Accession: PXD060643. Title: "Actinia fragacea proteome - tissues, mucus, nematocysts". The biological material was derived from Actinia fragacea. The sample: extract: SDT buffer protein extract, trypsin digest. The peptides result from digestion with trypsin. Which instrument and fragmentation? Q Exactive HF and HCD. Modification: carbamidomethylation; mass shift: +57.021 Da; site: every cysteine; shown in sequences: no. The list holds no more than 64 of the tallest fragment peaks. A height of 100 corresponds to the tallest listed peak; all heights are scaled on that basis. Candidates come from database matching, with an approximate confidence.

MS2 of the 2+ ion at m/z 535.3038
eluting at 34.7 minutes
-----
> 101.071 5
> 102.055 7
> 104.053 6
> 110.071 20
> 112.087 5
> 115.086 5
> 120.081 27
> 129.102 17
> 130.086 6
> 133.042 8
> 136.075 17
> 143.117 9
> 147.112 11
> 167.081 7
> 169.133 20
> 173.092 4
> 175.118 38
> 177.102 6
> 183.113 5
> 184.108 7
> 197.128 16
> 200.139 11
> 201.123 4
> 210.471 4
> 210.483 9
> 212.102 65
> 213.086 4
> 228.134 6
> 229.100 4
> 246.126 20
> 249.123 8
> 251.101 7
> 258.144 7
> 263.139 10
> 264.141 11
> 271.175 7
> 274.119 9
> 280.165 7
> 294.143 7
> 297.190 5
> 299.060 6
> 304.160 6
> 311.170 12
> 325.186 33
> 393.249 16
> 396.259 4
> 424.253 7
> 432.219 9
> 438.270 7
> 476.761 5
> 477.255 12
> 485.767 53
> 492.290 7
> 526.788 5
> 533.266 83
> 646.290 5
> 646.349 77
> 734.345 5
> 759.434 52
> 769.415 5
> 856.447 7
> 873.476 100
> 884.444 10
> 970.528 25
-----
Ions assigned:
101.071	immonium Q
102.055	immonium E
112.087	immonium R-NH3
169.133	a2
175.118	y1
184.108	internal PN-CO
197.128	b2
200.139	internal NL-CO
212.102	internal PN
228.134	internal NL
294.143	b3-NH3
304.160	y2
311.170	b3
325.186	internal PNL
396.259	a4
424.253	b4
432.219	y3
438.270	internal PNLL
476.761	y8-H2O++
477.255	y8-NH3++
485.767	y8++
526.788	precursor-NH3++
533.266	y4
646.349	y5
759.434	y6
856.447	y7-NH3
873.476	y7
970.528	y8
Top hit: VPNLLTQER [0.99]
Chemical formula: C46H80N14O15
Mass error: +0.3 ppm
Matched intensity: 68%
Residues the ladder does not order: none